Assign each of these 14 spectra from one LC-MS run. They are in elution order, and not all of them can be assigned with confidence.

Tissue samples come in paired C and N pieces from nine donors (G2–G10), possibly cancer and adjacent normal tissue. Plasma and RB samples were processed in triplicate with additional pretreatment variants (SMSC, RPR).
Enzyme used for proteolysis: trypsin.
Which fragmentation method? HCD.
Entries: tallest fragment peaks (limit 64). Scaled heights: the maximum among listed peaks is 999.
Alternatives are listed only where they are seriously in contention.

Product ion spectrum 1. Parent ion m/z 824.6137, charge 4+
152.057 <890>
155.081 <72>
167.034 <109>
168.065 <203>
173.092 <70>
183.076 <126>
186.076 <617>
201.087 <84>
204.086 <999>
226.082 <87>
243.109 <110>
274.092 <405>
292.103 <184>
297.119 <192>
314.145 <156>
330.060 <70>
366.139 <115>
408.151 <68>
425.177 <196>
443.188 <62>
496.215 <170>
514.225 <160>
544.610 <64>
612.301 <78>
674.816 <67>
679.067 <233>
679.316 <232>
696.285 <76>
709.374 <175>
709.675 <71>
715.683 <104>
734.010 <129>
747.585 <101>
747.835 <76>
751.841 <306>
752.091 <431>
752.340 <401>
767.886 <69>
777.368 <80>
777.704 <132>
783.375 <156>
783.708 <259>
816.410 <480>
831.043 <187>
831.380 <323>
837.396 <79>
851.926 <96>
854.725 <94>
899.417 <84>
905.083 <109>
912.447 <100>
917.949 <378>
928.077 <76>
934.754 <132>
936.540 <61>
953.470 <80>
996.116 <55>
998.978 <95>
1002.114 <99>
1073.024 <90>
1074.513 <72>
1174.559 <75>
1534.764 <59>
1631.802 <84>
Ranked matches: unidentified

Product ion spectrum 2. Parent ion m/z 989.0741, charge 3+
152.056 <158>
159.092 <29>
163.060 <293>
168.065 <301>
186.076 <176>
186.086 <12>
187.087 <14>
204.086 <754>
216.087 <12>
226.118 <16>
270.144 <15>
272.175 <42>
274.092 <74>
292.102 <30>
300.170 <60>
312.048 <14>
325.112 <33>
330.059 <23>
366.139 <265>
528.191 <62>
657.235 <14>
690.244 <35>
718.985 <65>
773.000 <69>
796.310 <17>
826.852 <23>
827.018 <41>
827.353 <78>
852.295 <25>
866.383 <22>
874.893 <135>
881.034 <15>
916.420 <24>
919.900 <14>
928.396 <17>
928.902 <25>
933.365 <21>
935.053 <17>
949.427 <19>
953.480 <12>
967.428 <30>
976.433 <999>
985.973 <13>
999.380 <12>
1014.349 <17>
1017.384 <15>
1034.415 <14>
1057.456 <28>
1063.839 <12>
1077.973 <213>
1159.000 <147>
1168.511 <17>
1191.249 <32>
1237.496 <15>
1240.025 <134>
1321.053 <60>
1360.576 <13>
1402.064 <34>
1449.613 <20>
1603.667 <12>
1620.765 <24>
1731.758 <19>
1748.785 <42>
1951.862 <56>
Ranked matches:
1. LWSSLQTHC[Carbamidomethyl]C[Carbamidomethyl]SQNK, glycosylated (about 1216 Da of glycan, composition uncertain), highly likely, 90%
Ion assignments:
Y1^2: 976.433
HexNAc: 204.086
HexNAc-2H2O: 168.065
HexHexNAc: 366.139
Y2^2: 1077.973
HexNAc-H2O: 186.076
Y3^2: 1159.000
Y0^2: 874.893
Y4^2: 1240.025
Y4^3 isotope: 827.353
Y3^3: 773.000
Y2^3: 718.985
Hex2HexNAc: 528.191
Y5^2: 1321.053
b2: 300.170
Y1: 1951.862
a2: 272.175
Y0: 1748.785
Y4^3: 827.018
imm W: 159.092
y7: 933.365
y12: 1449.613
y6: 796.310
Y5^3: 881.034
y8-NH3: 1017.384
y8: 1034.415
b11: 1360.576
b8: 953.480

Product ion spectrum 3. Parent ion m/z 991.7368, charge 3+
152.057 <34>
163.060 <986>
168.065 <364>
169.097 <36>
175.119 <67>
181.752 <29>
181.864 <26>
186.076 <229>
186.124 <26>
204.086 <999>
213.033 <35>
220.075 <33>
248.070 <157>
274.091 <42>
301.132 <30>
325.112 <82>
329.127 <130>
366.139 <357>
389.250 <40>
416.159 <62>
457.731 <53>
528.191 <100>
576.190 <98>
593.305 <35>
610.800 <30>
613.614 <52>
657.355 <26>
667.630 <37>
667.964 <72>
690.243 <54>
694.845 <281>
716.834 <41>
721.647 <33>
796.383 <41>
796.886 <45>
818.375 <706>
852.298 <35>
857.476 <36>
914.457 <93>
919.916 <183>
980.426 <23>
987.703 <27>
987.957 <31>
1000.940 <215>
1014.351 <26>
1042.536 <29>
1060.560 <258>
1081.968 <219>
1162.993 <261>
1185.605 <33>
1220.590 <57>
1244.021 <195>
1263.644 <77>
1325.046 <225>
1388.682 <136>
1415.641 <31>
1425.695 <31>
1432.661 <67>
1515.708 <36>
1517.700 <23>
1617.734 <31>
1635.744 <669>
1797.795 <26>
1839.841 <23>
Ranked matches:
1. SC[Carbamidomethyl]PAC[Carbamidomethyl]PGSNITIR plus an N-glycan near 1541 Da; its composition is open, highly likely, 90%
Ion assignments:
HexNAc: 204.086
Y1^2: 818.375
Y1: 1635.744
HexNAc-2H2O: 168.065
HexHexNAc: 366.139
Y5^2: 1162.993
HexNAc-H2O: 186.076
Y4^2: 1081.968
Y3^2: 1000.940
Y2^2: 919.916
b2: 248.070
internal C[Carbamidomethyl]PA: 329.127
Hex2HexNAc: 528.191
b5: 576.190
Y3^3 isotope: 667.964
Y0: 1432.661
y1: 175.119
b4: 416.159
Y2^3: 613.614
Y0^2: 716.834
y3: 389.250
Y3^3: 667.630
y8: 857.476
internal PA: 169.097
y11^2: 593.305
a2: 220.075
Y4^3: 721.647
y11: 1185.605
y3-H2O^2: 186.124

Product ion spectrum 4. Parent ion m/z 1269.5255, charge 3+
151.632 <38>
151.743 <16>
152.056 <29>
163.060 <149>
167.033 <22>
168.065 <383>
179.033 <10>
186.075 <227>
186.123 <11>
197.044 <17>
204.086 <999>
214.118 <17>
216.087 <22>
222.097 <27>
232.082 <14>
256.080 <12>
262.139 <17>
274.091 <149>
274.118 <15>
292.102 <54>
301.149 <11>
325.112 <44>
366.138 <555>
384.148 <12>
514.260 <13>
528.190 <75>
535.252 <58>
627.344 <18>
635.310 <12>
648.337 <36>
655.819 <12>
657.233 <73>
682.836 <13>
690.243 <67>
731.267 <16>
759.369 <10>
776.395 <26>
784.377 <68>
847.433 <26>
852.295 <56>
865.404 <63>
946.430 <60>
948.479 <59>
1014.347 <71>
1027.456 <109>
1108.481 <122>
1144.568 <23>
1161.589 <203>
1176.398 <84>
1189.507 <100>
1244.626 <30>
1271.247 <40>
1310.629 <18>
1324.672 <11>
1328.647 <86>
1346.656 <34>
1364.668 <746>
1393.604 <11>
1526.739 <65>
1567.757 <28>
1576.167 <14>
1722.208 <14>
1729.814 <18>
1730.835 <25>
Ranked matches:
1. N[Glycan:HexNAc6Hex7NeuAc1]VTAQIC[Carbamidomethyl]IDK with an M+1 precursor, highly likely, 90%
Share of listed intensity explained: 76%
Cleavages seen: 6 of 9
Ion assignments:
HexNAc: 204.086
Y1: 1364.668
HexHexNAc: 366.138
HexNAc-2H2O: 168.065
HexNAc-H2O: 186.075
Y0: 1161.589
NeuAc-H2O: 274.091
Y5^2: 1027.456
Hex2HexNAc: 528.190
HexHexNAcNeuAc: 657.233
Y2^2: 784.377
Y3^2: 865.404
Y4^2: 946.430
y8: 948.479
y4: 535.252
NeuAc: 292.102
y5: 648.337
Y2: 1567.757
y7: 847.433
y6: 776.395
b6: 627.344
Y3: 1729.814
b2: 214.118
y2: 262.139
Y1^2: 682.836
b5: 514.260
a2: 186.123
internal TAQ: 301.149
y6-NH3: 759.369

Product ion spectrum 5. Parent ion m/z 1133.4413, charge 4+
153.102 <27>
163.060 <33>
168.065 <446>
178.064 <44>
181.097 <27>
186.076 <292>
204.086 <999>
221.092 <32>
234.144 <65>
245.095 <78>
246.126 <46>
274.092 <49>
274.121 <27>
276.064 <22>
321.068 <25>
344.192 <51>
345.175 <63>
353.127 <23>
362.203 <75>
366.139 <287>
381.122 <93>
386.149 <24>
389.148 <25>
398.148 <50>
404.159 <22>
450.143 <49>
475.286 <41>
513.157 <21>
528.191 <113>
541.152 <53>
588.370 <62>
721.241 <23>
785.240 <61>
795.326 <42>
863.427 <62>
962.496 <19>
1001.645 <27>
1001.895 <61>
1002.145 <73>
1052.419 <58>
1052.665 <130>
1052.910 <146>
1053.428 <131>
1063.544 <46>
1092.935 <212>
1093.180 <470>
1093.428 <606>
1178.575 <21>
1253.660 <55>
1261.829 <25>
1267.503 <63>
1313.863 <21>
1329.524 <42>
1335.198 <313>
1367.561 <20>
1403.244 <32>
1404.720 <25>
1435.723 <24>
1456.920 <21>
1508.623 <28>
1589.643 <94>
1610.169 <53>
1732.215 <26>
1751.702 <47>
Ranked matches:
1. YGC[Carbamidomethyl]C[Carbamidomethyl]PM[Oxidation]PNATC[Carbamidomethyl]C[Carbamidomethyl]SDHLHC[Carbamidomethyl]C[Carbamidomethyl]PQDTVC[Carbamidomethyl]DLIQSK with an N-glycan of about 730 Da, composition not settled, highly likely, 90%
Ion assignments:
HexNAc: 204.086
Y3^4 2nd isotope: 1093.428
Y3^4 isotope: 1093.180
HexNAc-2H2O: 168.065
Y1^3: 1335.198
HexNAc-H2O: 186.076
HexHexNAc: 366.139
Y3^4: 1092.935
Y2^4 2nd isotope: 1052.910
Y2^4 isotope: 1052.665
Hex2HexNAc: 528.191
b3: 381.122
internal PM[Oxidation]: 245.095
y3: 362.203
Y1^4 2nd isotope: 1002.145
y2: 234.144
Y0^3: 1267.503
y3-NH3: 345.175
y5: 588.370
y7: 863.427
b6: 785.240
Y1^4 isotope: 1001.895
Y2^4: 1052.419
b4: 541.152
y3-H2O: 344.192
y9: 1063.544
y4: 475.286
b2: 221.092
y25^2: 1508.623
Y1^4: 1001.645
internal C[Carbamidomethyl]C[Carbamidomethyl]: 321.068
internal C[Carbamidomethyl]DL: 389.148
internal C[Carbamidomethyl]PQ: 386.149
b6-CH4SO: 721.241
a3: 353.127
internal C[Carbamidomethyl]D: 276.064
a4: 513.157
y10: 1178.575
y22^2: 1367.561
y8: 962.496

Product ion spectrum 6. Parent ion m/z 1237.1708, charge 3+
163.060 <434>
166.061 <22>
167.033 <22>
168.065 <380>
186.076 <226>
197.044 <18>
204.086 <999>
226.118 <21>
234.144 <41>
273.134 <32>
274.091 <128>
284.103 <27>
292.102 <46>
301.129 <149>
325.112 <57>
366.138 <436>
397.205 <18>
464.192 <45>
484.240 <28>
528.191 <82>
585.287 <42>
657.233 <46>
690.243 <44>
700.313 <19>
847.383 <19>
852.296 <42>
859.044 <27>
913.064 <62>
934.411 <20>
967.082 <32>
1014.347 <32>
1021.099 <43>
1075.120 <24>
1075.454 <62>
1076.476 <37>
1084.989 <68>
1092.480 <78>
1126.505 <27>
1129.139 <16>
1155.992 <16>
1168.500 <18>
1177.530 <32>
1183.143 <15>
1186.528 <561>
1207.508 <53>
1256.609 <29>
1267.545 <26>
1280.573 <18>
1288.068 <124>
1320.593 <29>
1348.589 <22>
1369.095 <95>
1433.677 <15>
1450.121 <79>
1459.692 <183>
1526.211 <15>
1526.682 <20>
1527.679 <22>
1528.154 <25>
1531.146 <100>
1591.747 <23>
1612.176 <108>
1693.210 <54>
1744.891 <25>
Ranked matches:
1. YHYNGTLLDGTSFDTSYSK, glycosylated (about 1541 Da of glycan, composition uncertain), highly likely, 90%
Ion assignments:
HexNAc: 204.086
Y1^2: 1186.528
HexHexNAc: 366.138
HexNAc-2H2O: 168.065
HexNAc-H2O: 186.076
b2: 301.129
Y2^2: 1288.068
Y5^2: 1531.146
Y3^2: 1369.095
Hex2HexNAc: 528.191
Y4^2: 1450.121
y10: 1092.480
Y0^2: 1084.989
Y3^3: 913.064
y10-NH3: 1075.454
y11: 1207.508
b3: 464.192
Y5^3: 1021.099
y5: 585.287
y2: 234.144
a2: 273.134
Y4^3: 967.082
y12: 1320.593
y4: 484.240
Y2^3: 859.044
y15: 1591.747
y8: 934.411
y7: 847.383
y6: 700.313
y3: 397.205
y13: 1433.677

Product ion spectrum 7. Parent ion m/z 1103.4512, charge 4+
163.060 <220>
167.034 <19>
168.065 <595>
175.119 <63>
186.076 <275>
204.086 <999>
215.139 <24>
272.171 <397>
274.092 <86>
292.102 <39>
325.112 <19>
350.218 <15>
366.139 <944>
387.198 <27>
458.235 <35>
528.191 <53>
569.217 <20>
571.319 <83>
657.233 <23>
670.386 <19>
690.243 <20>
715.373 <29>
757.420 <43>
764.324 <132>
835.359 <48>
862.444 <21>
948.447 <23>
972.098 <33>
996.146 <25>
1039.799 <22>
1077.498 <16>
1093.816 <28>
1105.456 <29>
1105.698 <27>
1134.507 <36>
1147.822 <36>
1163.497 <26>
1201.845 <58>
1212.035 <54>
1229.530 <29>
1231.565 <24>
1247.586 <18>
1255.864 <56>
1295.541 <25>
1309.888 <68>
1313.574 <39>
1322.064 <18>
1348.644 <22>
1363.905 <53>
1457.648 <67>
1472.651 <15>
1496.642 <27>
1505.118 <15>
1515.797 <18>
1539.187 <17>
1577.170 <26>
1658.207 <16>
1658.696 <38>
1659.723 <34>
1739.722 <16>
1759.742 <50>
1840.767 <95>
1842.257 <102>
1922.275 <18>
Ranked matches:
1. GDHNDSYALLGELAPC[Carbamidomethyl]GSTDK carrying about 2191 Da of N-glycan of unsettled composition, highly likely, 90%
Ion assignments:
HexNAc: 204.086
HexHexNAc: 366.139
HexNAc-2H2O: 168.065
HexNAc-H2O: 186.076
y7: 764.324
b18-NH3: 1840.767
Y1^2: 1212.035
Hex2HexNAc: 528.191
y8: 835.359
b3-H2O: 292.102
Y2^2: 1313.574
y11: 1134.507
y9: 948.447
y12: 1247.586
y10: 1077.498

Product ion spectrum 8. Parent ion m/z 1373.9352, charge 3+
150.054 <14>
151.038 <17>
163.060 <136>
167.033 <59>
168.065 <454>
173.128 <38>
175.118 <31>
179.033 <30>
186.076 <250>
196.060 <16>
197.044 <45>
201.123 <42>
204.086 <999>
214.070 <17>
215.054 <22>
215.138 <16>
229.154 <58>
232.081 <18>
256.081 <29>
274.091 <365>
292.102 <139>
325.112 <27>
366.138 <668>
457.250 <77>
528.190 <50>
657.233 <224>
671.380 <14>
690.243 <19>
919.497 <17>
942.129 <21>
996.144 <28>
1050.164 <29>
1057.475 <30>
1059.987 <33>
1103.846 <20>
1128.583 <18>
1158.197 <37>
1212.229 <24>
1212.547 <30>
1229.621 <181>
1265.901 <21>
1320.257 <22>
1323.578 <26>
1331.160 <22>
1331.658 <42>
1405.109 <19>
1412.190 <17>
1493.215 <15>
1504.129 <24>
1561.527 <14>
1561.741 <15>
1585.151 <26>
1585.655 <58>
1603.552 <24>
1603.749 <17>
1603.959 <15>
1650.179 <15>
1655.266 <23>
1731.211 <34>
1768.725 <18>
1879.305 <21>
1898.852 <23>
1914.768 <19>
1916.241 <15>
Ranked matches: no peptide assigned

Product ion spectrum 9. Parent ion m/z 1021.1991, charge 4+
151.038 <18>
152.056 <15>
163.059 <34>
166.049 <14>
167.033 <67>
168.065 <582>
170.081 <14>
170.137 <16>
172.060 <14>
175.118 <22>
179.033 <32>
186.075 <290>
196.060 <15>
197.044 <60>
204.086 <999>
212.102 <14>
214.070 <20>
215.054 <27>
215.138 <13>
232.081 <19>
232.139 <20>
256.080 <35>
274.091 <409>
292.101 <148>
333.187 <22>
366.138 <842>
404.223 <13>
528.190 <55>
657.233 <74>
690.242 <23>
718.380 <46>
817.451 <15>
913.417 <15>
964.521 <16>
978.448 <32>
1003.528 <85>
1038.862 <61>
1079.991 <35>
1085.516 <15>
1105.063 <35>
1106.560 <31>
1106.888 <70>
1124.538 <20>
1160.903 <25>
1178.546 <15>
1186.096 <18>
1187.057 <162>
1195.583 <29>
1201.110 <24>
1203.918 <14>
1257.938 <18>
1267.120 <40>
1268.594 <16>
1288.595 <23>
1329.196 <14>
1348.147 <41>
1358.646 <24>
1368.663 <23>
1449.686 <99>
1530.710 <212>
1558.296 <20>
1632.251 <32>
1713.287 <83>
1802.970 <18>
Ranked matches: no confident match

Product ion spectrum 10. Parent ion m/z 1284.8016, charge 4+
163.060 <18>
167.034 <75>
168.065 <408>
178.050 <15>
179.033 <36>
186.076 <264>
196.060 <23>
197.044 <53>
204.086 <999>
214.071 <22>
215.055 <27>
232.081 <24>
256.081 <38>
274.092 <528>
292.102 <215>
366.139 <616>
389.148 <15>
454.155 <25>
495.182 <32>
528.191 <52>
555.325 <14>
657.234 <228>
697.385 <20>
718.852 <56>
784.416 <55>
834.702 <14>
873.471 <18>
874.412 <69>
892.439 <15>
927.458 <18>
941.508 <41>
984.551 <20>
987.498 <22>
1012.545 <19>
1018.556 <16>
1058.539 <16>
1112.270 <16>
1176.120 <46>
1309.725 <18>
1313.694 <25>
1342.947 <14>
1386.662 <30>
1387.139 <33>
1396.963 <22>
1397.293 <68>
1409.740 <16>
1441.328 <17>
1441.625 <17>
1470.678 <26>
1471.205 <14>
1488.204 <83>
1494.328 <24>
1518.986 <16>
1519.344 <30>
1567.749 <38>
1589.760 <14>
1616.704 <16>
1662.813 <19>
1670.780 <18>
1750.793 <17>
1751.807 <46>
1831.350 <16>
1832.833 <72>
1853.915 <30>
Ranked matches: no peptide assigned

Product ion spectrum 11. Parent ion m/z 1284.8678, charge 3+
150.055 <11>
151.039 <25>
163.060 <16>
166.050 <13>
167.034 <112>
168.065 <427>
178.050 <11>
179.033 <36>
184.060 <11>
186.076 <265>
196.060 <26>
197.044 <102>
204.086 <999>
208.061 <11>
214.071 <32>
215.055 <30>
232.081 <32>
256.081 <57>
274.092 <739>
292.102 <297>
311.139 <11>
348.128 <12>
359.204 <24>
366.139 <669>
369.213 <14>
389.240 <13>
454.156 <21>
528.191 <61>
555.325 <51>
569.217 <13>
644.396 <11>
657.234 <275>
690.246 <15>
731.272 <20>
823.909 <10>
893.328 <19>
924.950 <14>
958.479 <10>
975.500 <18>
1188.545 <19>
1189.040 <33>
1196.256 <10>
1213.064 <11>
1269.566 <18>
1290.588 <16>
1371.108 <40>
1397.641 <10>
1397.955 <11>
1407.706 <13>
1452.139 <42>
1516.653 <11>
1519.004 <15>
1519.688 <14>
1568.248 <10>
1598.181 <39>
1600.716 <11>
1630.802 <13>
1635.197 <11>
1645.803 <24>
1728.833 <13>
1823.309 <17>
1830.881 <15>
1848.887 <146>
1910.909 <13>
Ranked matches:
1. YFFN[Glycan:HexNAc4Hex5NeuAc2]VSDEAALLEK with an M+2 precursor, highly likely, 90%
Share of listed intensity explained: 79%
Cleavages seen: 4 of 13
Ion assignments:
HexNAc: 204.086
NeuAc-H2O: 274.092
HexHexNAc: 366.139
HexNAc-2H2O: 168.065
NeuAc: 292.102
HexHexNAcNeuAc: 657.234
HexNAc-H2O: 186.076
Y1: 1848.887
Hex2HexNAc: 528.191
Y4^2 isotope: 1189.040
Y0: 1645.803
Y4^2: 1188.545
Y5^2: 1269.566
y9: 975.500
Y1^2: 924.950
y3: 389.240
y6: 644.396
b2: 311.139
y9-NH3: 958.479

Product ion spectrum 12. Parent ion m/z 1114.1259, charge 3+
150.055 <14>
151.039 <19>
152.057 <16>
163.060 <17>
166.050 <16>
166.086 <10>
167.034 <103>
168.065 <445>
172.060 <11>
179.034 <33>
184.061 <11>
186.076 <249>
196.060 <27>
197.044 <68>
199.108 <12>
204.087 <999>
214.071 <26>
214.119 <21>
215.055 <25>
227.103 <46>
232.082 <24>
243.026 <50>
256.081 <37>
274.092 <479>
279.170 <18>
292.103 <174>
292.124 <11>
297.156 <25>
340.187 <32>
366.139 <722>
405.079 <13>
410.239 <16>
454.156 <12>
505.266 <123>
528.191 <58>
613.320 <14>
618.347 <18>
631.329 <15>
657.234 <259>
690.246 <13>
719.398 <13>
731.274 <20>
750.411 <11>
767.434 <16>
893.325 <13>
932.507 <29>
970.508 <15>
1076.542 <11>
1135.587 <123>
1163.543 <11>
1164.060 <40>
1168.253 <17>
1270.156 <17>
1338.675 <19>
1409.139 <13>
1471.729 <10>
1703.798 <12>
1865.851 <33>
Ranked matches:
1. N[Glycan:HexNAc5Hex5NeuAc2]VTLPEIF, highly likely, 90%
Share of listed intensity explained: 83%
Cleavages seen: 5 of 7
Ion assignments:
HexNAc: 204.087
HexHexNAc: 366.139
NeuAc-H2O: 274.092
HexNAc-2H2O: 168.065
HexHexNAcNeuAc: 657.234
HexNAc-H2O: 186.076
NeuAc: 292.103
Y1: 1135.587
y4: 505.266
Hex2HexNAc: 528.191
internal PE: 227.103
internal LPE: 340.187
Y0: 932.507
b3-H2O: 297.156
b2: 214.119
Y2: 1338.675
y5: 618.347
y2: 279.170
b4-H2O: 410.239
b7: 767.434
y6: 719.398
internal PE-CO: 199.108
b7-NH3: 750.411
y1: 166.086

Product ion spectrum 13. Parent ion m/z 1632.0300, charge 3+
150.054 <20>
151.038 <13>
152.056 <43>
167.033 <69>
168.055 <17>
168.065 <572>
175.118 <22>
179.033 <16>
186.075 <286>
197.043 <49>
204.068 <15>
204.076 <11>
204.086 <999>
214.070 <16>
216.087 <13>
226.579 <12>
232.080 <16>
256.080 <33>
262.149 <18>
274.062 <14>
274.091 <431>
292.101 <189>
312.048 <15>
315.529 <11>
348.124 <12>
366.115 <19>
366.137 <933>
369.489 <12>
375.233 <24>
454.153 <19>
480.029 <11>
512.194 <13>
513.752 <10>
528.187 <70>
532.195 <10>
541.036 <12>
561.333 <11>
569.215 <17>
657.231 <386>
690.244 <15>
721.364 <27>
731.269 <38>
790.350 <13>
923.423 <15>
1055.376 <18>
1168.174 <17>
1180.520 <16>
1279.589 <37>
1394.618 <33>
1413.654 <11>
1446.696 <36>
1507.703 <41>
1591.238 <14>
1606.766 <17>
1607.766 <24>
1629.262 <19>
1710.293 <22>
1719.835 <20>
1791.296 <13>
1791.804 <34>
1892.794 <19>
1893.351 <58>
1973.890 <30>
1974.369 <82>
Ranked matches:
1. VENTTVYYLVLDVQESDC[Carbamidomethyl]SVLSR carrying about 2205 Da of N-glycan of unsettled composition, highly likely, 90%
Ion assignments:
HexNAc: 204.086
HexHexNAc: 366.137
HexNAc-2H2O: 168.065
NeuAc-H2O: 274.091
HexHexNAcNeuAc: 657.231
HexNAc-H2O: 186.075
NeuAc: 292.101
Hex2HexNAc: 528.187
y13: 1507.703
y11: 1279.589
Y1^2: 1446.696
Y5^2 isotope: 1791.804
y12: 1394.618
y6: 721.364
y14 isotope: 1607.766
y3: 375.233
Y4^2: 1710.293
y1: 175.118
y15: 1719.835
Y3^2: 1629.262
y2: 262.149
y14: 1606.766
y10: 1180.520
y8: 923.423
Y5^2: 1791.296
b7-NH3: 790.350
y5: 561.333

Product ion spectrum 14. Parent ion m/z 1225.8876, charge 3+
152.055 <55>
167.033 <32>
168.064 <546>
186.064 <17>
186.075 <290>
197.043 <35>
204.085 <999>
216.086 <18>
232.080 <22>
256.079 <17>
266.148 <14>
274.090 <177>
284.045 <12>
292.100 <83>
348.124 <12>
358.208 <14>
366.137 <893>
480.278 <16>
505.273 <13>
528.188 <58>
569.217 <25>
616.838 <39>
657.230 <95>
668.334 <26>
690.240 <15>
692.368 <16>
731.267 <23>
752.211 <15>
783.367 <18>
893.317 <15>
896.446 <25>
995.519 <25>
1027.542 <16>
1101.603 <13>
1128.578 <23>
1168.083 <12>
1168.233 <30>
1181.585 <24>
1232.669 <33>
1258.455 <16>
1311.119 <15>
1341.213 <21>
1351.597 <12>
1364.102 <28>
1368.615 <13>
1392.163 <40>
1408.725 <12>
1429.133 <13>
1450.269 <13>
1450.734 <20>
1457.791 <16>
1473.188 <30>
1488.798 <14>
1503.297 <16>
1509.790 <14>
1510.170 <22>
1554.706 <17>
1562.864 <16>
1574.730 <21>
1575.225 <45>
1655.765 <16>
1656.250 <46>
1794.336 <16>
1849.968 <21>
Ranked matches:
1. LNITNIWVLDYFGGPK carrying about 1826 Da of N-glycan of unsettled composition, highly likely, 90%
Ion assignments:
HexNAc: 204.085
HexHexNAc: 366.137
HexNAc-2H2O: 168.064
HexNAc-H2O: 186.075
Hex2HexNAc: 528.188
y6: 668.334
y9: 995.519
y8: 896.446
y10: 1181.585
Y2^2: 1128.578
Y0: 1849.968
y7: 783.367
y4: 358.208
y13: 1509.790
y5: 505.273
y12: 1408.725